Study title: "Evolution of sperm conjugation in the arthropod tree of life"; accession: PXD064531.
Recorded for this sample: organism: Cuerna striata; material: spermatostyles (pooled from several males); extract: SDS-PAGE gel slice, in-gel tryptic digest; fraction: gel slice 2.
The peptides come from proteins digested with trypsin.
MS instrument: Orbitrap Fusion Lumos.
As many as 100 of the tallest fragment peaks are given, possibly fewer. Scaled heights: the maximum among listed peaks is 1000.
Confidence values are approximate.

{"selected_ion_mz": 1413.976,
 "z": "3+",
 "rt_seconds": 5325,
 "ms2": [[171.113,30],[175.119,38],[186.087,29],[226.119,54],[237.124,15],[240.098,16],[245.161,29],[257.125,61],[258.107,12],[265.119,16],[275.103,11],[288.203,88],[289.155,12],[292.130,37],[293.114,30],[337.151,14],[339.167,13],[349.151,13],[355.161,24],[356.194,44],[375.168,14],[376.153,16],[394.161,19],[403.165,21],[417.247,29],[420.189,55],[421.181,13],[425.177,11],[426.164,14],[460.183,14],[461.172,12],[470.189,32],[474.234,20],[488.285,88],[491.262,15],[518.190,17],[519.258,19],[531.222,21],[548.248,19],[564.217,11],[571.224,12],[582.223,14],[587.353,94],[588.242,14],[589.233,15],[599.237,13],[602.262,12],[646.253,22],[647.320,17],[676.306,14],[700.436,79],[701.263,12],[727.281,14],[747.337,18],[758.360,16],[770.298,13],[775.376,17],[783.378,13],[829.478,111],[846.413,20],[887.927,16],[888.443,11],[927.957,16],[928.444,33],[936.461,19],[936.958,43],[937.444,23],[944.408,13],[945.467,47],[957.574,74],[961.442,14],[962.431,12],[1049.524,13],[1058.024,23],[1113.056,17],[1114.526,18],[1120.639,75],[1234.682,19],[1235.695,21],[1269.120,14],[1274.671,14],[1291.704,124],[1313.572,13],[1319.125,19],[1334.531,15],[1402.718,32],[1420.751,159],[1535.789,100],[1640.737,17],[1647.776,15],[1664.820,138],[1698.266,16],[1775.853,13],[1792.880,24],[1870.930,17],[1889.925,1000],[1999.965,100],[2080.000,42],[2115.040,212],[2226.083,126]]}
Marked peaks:
* 1889.925 = y16+
* 2115.040 = y18+
* 1420.751 = y12+
* 1664.820 = y14+
* 2226.083 = y19-NH3+
* 1291.704 = y11+
* 829.478 = y7+
* 1999.965 = y17-H2O+
* 587.353 = y5+
* 288.203 = y2+
* 488.285 = y4+
* 700.436 = y6+
* 1120.639 = y9+
* 957.574 = y8+
* 257.125 = QQ internal
* 420.189 = QYQ internal
* 226.119 = QP internal
* 945.467 = y16++
* 356.194 = b4+
* 936.958 = y16-NH3++
* 175.119 = y1+
* 292.130 = QY internal
* 470.189 = PQED internal
* 171.113 = b2+
* 293.114 = YE internal
* 417.247 = y3+
* 186.087 = GQ internal
* 355.161 = EQP internal
* 1792.880 = y15+
* 1058.024 = y18++
* 1235.695 = y10+ iso1
* 846.413 = b8+
* 519.258 = b5+
* 394.161 = YET internal
* 548.248 = QYQQ internal
* 936.461 = y16-H2O++
* 1234.682 = y10+
* 647.320 = b6+
* 1113.056 = y19-H2O++
* 775.376 = b7+
* 265.119 = TY internal
* 376.153 = YET-H2O internal
* 240.098 = EQ-H2O internal
* 491.262 = a5+
* 237.124 = TY-CO internal
* 1647.776 = y14-NH3+
* 961.442 = b9+
* 1274.671 = y11-NH3+
* 337.151 = EQP-H2O internal
* 339.167 = b4-NH3+
* 349.151 = GQY internal
* 944.408 = b9-NH3+
* 1775.853 = y15-NH3+
* 258.107 = EQ internal
* 275.103 = YE-H2O internal
Best candidate: VAGQYQQADYGMYETYEQPQPQEDEGNYKEIVAEIR
Estimated confidence: 99%
Could also be: n/a
Modified residues: none
Intensity explained: 81%
Order not shown by the fragments: V1-A2, G3-Q4, Y10-Q18, P19-Q20, E23-D24